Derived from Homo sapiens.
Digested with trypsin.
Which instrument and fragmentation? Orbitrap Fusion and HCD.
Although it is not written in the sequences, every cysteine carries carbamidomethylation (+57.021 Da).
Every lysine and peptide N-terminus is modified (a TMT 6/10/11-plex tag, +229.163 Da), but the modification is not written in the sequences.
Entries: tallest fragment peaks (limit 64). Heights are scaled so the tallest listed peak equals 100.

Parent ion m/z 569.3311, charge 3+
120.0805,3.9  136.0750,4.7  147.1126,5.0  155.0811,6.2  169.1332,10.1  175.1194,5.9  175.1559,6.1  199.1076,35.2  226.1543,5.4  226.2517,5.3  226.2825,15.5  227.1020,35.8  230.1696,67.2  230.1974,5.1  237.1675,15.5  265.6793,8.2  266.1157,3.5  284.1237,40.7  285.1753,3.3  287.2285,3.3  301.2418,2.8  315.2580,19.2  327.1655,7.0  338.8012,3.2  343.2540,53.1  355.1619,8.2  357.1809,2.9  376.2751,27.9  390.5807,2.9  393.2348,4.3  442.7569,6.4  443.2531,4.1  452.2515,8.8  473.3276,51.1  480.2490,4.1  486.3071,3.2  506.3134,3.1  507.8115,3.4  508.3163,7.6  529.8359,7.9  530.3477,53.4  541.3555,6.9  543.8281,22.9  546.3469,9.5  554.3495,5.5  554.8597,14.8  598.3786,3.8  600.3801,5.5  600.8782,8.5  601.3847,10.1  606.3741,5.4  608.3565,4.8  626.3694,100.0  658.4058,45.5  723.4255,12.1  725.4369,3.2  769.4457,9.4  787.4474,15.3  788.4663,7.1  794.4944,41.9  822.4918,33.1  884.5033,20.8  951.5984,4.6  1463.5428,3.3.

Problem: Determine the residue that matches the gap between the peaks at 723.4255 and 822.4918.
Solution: The spacing of 99.0663 matches valine (V), whose residue mass is 99.0684.

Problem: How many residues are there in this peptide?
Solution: Peptide length = 13 residues.

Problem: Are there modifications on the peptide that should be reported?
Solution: Negative.

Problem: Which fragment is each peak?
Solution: {"376.2751": "y1+ +K", "473.3276": "y2+ +P", "237.1675": "y2++", "530.3477": "y3+ +G", "265.6793": "y3++", "601.3847": "y4+ +A", "658.4058": "y5+ +G", "787.4474": "y6+ +E", "884.5033": "y7+ +P", "442.7569": "y7++", "343.2540": "b1+ +L", "626.3694": "b4+ +PEG", "723.4255": "b5+ +P", "822.4918": "b6+ +V", "769.4457": "y6-H2O+", "608.3565": "b4-H2O+", "315.2580": "a1+", "541.3555": "a3+", "598.3786": "a4+", "794.4944": "a6+", "155.0811": "int GP", "199.1076": "int PE-CO", "227.1020": "int PE", "266.1157": "int PEG-H2O", "284.1237": "int PEG", "355.1619": "int PEGA", "230.1696": "cleaved tag"}

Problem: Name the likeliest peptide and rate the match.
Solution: LPEGPVPEGAGPK
P(correct): 99%

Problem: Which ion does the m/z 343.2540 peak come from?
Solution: m/z 343.2540 is b1+: the first residue (L), charge 1+.

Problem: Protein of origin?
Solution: Protein AHNAK2 (AHNAK2, Q8IVF2), residues 901 to 913.

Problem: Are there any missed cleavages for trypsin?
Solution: Zero.

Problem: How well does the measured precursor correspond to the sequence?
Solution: Using the theoretical m/z of 569.3345, one obtains an error of -5.9 ppm.